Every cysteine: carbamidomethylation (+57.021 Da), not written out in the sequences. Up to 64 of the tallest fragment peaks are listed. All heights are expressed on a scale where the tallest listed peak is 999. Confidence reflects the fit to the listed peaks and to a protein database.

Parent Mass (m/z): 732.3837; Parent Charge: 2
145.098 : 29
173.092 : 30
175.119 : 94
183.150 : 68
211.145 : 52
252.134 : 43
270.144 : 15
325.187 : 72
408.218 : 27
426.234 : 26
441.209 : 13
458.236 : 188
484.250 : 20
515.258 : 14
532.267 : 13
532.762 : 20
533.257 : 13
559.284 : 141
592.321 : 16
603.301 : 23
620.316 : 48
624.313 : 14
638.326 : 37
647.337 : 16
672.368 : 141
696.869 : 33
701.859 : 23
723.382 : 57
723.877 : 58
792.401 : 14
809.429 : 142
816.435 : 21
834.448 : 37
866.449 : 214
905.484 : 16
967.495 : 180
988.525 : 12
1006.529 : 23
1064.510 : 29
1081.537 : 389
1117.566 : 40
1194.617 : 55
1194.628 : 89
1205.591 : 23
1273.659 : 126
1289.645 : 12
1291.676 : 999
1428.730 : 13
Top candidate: ATPLNTGHLTPADR (confident, 99%)
Theoretical neutral mass: 1462.7528 Da | Precursor error: +0.0 ppm | Explained intensity: 89% | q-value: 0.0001 | Precursor neutral mass: 1462.753 Da | Order not shown by the fragments: P11-D13
Fragment matches: 145.098 (a2); 173.092 (b2); 175.119 (y1); 183.150 (internal PL-CO); 211.145 (internal PL); 252.134 (b3-H2O); 270.144 (b3); 325.187 (internal PLN); 426.234 (internal TPLN); 441.209 (y4-NH3); 458.236 (y4); 484.250 (y9 2+); 532.267 (y10-H2O 2+); 532.762 (y10-NH3 2+); 559.284 (y5); 620.316 (internal PLNTGH); 672.368 (y6); 696.869 (y13 2+); 723.382 (p-H2O 2+); 723.877 (p-NH3 2+); 792.401 (b8); 809.429 (y7); 866.449 (y8); 905.484 (b9); 967.495 (y9); 988.525 (b10-H2O); 1006.529 (b10); 1064.510 (y10-NH3); 1081.537 (y10); 1194.617 (y11); 1273.659 (y12-H2O); 1289.645 (b13); 1291.676 (y12)

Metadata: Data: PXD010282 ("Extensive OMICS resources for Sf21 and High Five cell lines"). Species listed for the study: Spodoptera frugiperda and Trichoplusia ni. Experimental condition: strain: High Five; material: cells; extract: tryptic peptides, high pH reversed-phase prefractionated; method: MaxQuant Andromeda peak list, HCD FTMS. The enzyme used for digestion was trypsin. Peaks come from MaxQuant's processed lists, in which most multiply charged fragments are given as 1+.